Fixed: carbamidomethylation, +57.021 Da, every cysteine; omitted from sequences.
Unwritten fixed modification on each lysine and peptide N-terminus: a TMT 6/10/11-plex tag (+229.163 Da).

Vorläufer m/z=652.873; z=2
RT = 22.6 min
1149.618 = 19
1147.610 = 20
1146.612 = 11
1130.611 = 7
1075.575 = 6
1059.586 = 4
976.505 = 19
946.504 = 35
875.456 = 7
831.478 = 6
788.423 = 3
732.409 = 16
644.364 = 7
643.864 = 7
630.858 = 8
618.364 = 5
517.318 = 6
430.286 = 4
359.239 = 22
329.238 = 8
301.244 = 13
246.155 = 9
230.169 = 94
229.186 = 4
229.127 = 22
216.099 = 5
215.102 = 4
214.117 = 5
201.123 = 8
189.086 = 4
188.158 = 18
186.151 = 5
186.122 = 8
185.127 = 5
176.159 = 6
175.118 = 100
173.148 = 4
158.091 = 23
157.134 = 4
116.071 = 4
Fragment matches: IA-CO internal at 157.134, y1-NH3 at 158.091, y1 at 175.118, IA internal at 185.127, NV-CO internal at 186.122, TS internal at 189.086, NV internal at 214.117, VD internal at 215.102, TN internal at 216.099, y2-NH3 at 229.127, whole tag at 230.169, y2 at 246.155, a1 at 301.244, b1 at 329.238, y3 at 359.239, b2 at 430.286, b3 at 517.318, b4 at 618.364, prec-H2O++ at 643.864, prec-NH3++ at 644.364, b5 at 732.409, y7 at 788.423, b6 at 831.478, y8 at 875.456, b7 at 946.504, y9 at 976.505, b8 at 1059.586, b9 at 1130.611
Top hit: VTSTNVDIAR (confidence 99%)
Mods: only the fixed ones
Explained intensity: 80%
Bonds covered: 9 of 9
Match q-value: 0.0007
Residues whose order the peaks leave open: none

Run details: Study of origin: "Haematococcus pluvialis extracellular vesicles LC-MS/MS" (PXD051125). The study profiles the proteins of extracellular vesicles isolated from the culture medium of the microalga Haematococcus pluvialis at three growth stages (green vegetative motile, green nonmotile, red nonmotile cyst), grown under high light and sodium acetate stress. Two biological replicates per stage were TMT-labelled, pooled, and fractionated by HPLC before LC-MS/MS. Experimental condition: organism: Haematococcus pluvialis; material: extracellular vesicles from culture medium; treatment: high light (350 µmol/m2/s) and sodium acetate (45 mM) stress; extract: exosome protein extraction kit, tryptic peptides; method: TMT labelling, HPLC fractionation, LC-MS/MS. The peptides result from digestion with trypsin.